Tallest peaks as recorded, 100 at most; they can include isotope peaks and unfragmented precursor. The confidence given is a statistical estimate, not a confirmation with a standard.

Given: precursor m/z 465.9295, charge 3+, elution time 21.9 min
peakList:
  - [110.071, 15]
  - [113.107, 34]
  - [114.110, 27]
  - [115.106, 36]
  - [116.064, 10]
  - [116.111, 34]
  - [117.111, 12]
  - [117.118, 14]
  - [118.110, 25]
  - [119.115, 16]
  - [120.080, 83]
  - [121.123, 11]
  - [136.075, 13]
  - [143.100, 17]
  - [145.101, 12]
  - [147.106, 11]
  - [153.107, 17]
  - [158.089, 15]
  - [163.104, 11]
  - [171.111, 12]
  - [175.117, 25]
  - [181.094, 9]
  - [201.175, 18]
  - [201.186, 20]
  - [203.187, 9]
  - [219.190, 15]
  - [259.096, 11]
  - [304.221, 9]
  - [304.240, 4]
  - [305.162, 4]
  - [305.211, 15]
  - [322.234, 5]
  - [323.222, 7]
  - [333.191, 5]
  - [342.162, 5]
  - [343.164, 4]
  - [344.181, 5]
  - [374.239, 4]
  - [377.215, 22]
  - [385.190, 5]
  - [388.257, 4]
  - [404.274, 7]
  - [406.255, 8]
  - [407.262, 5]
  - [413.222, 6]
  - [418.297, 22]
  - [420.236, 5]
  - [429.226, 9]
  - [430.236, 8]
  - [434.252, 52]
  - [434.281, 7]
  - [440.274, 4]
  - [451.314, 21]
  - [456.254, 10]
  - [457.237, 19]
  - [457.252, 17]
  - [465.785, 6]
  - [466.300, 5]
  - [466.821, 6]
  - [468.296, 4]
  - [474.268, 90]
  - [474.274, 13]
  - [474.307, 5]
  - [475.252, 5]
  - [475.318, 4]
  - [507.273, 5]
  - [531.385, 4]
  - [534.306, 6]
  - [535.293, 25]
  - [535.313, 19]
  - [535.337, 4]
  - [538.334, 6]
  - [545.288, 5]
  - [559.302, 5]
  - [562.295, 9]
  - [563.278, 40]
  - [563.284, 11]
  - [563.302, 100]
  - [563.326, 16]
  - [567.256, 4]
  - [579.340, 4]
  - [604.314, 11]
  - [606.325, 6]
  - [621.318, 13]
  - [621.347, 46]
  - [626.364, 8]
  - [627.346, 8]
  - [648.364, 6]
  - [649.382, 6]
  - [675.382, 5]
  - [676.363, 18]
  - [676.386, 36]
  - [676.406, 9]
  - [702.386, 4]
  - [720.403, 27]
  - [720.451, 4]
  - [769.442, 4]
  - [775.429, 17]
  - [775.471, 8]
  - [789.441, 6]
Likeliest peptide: (itraq8)-EEIVFPTTR
Match probability: 99%
Molecular formula: C56[13C]7H102N15[15N]O19
Mass error: -3.3 ppm
Share of listed intensity explained: 48%
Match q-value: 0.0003
Matched peaks:
113.107: reporter
114.110: reporter
115.106: reporter
116.111: reporter
117.111: reporter
117.118: reporter
118.110: reporter
119.115: reporter
121.123: reporter
175.117: y1
305.211: cleaved tag
377.215: y3
406.255: a1
407.262: a1 isotope
434.252: b1
456.254: y4-18
457.237: y4-17
474.268: y4
535.293: a2
545.288: b2-18
563.302: b2
604.314: y5-17
621.347: y5
676.386: b3
702.386: y6-18
720.403: y6

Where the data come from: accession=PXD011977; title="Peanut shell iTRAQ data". The sample under study is from Arachis hypogaea. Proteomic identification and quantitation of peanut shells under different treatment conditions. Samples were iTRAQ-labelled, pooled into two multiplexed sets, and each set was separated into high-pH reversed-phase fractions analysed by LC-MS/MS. Conditions of this sample: run type: fraction series; material: shell; extract: high-pH reversed-phase peptide fraction; itraq channels: mixed treatment conditions. Protease for the digest: trypsin. For these measurements the instrument was TripleTOF 5600.